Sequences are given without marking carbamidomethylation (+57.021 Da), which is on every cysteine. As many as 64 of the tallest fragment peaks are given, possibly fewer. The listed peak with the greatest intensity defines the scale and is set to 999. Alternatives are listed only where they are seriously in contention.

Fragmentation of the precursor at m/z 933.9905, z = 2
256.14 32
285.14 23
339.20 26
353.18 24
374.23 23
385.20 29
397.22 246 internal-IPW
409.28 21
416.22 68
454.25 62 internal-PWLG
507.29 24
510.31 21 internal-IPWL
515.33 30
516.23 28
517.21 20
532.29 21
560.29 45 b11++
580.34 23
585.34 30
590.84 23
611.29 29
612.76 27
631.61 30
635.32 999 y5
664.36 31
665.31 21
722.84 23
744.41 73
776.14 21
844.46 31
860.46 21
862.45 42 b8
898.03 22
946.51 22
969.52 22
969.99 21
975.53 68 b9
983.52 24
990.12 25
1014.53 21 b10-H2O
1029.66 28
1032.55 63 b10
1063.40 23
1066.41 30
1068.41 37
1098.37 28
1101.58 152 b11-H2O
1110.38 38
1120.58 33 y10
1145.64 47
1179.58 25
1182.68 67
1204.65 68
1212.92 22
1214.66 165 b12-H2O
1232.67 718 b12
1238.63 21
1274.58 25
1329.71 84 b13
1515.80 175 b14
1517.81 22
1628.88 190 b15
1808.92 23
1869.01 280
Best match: RPGEPPLDLGSIPWLGY
Certainty: almost certain
PTMs: none
Molecular formula: C88H131N21O24
Calculated monoisotopic mass: 1865.9676 Da
Explained intensity: 65%
Cleavages seen: 9 of 16
Specificity: one end was not made by the enzyme
Order not shown by the fragments: R1-L7, G16-Y17

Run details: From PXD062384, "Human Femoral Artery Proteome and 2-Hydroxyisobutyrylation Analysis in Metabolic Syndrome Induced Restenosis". The sample originates from Homo sapiens. Digestion protease: trypsin. Spectra were acquired on timsTOF Pro. Multiply charged fragments may be listed at their singly charged m/z, since the data were charge-deconvoluted.